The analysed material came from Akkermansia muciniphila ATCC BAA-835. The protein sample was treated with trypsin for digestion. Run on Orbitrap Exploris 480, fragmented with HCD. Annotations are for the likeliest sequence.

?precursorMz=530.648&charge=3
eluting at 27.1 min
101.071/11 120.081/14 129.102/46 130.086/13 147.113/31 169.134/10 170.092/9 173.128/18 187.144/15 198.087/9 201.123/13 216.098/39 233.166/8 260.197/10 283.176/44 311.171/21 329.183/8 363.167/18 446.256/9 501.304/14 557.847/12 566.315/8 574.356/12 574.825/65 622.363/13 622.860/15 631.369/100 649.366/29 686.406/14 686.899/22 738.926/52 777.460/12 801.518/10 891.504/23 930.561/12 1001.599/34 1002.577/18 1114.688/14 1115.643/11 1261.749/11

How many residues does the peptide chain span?
Its length is 14 residues.

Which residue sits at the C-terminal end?
Lysine (K)

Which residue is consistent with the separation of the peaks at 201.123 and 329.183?
The step is 128.060; glutamine (Q) has residue mass 128.059 and matches it.

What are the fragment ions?
m/z 147.113: y1
m/z 574.356: y5
m/z 801.518: y7
m/z 930.561: y8
m/z 1001.599: y9
m/z 501.304: y9²⁺
m/z 1114.688: y10
m/z 557.847: y10²⁺
m/z 1261.749: y11
m/z 738.926: y13²⁺
m/z 201.123: b2
m/z 329.183: b3
m/z 129.102: y1-H2O
m/z 130.086: y1-NH3
m/z 622.860: y11-NH3²⁺
m/z 686.406: y12-H2O²⁺
m/z 686.899: y12-NH3²⁺
m/z 311.171: b3-H2O
m/z 649.366: b12-H2O²⁺
m/z 173.128: a2
m/z 198.087: internal SQ-H2O
m/z 216.098: internal SQ
m/z 363.167: internal SQF
m/z 101.071: immonium Q
m/z 120.081: immonium F

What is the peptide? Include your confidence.
ISQFIAEVKGELKK (confidence 99%)

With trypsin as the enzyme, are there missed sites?
2, located after K9 and K13.

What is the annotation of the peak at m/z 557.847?
You are looking at y10²⁺ at m/z 557.847, which corresponds to the last 10 residues (IAEVKGELKK), charge 2+.

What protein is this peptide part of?
Preprotein translocase, SecE subunit (Amuc_1047, B2UQY8), residues 5 to 18.